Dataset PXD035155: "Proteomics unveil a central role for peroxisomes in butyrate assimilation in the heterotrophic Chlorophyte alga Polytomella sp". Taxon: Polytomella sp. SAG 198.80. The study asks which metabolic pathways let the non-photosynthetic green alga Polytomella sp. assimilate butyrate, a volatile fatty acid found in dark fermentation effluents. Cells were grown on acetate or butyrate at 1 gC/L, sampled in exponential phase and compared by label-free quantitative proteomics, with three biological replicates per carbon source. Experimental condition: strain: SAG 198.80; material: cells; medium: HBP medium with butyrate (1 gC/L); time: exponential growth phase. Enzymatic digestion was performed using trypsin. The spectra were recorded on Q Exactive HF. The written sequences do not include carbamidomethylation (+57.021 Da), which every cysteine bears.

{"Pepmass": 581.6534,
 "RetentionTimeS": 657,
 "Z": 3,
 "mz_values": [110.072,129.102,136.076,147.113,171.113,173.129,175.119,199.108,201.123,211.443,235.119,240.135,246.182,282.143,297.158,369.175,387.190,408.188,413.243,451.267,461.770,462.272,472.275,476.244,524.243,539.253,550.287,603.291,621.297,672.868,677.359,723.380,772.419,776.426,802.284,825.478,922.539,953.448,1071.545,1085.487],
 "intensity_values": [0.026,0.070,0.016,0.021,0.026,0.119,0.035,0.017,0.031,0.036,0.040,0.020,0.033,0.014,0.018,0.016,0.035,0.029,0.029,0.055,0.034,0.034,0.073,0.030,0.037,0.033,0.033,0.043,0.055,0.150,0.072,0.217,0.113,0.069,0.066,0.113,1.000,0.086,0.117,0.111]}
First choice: TVPTTSPHPPQKPEVK (99%)
Monoisotopic mass: 1741.9363 Da
Intensity explained: 71%
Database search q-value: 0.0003
Observed mass: 1741.938 Da
Residues whose order the peaks leave open: T1-V2, T5-H8, P10-K12, P13-E14
Peak identities:
imm. H	110.072
y1-H2O	129.102
y1	147.113
internal-PT-CO	171.113
a2	173.129
internal-PT	199.108
b2	201.123
internal-PH	235.119
y2	246.182
internal-PTTS	387.190
y7^2	413.243
internal-PPQK	451.267
y8^2	461.770
y8^2 M+1	462.272
y4	472.275
internal-PTTSPH	621.297
y12^2	672.868
internal-PPQKPE	677.359
y13^2	723.380
y7	825.478
y8	922.539